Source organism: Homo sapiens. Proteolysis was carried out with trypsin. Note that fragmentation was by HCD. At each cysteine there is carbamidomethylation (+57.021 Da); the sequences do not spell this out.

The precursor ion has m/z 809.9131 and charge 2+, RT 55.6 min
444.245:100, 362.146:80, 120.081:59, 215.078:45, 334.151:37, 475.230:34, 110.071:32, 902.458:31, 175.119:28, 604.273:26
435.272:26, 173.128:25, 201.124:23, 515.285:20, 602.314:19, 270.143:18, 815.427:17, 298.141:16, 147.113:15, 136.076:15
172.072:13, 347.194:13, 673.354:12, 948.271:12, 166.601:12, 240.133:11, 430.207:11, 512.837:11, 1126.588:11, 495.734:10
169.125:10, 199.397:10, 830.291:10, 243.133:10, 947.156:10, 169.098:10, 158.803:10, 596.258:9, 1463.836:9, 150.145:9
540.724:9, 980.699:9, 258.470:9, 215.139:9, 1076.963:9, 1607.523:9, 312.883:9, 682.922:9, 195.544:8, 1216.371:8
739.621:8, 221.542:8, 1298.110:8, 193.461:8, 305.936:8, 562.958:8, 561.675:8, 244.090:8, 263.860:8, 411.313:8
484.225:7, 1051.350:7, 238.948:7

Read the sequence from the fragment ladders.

Taking the precursor at m/z 809.9131 with its charge of 2+, we get a neutral mass of 1617.812 Da.

y fragments, read from the C-terminus, starting with one water and one proton (19.018):
y1 147.113: +128.095 = K
y3 347.194: +200.081 = perhaps A + E (order unknown)
y4 444.245: +97.051 = P
y5 515.285: +71.040 = A
y6 602.314: +87.029 = S
y7 673.354: +71.040 = A
y9 815.427: +142.073 = possibly A + A
y10 902.458: +87.031 = S
Intact peptide (MH+) less the final y ion: 716.36 = a stretch of undetermined residues

b ladder, starting at 1.007 for a proton, read from the N-terminus:
b ion 215.078: +214.071 = a stretch of undetermined residues
b ion 362.146: +147.068 = F
b ion 475.230: +113.084 = L/I
b ion 604.273: +129.043 = E

The complement of y 902.458 lies 113.10 from b 604.273: L/I

Result: (214.071 Da)FLELS(142.073 Da)ASAP(200.081 Da)K, incomplete where a mass is shown. Read L as L or I.

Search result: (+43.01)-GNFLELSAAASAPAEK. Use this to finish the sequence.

(+43.01)-GN weighs 214.070, for the gap of 214.071.
AA weighs 142.074, for the gap of 142.073.
AE weighs 200.080, for the gap of 200.081.
The whole peptide comes to 1617.800 Da, against 1617.812 measured.

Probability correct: 99%
Matched peaks:
immonium F	120.081
y1	147.113
internal AP	169.098
internal LS-28	173.128
internal LS	201.124
b2	215.078
internal LE-28	215.139
internal APA	240.133
internal LE	243.133
internal PAE	298.141
a3	334.151
y3	347.194
b3	362.146
y4	444.245
b4	475.230
y5	515.285
y6	602.314
b5	604.273
y7	673.354
y9	815.427
y10	902.458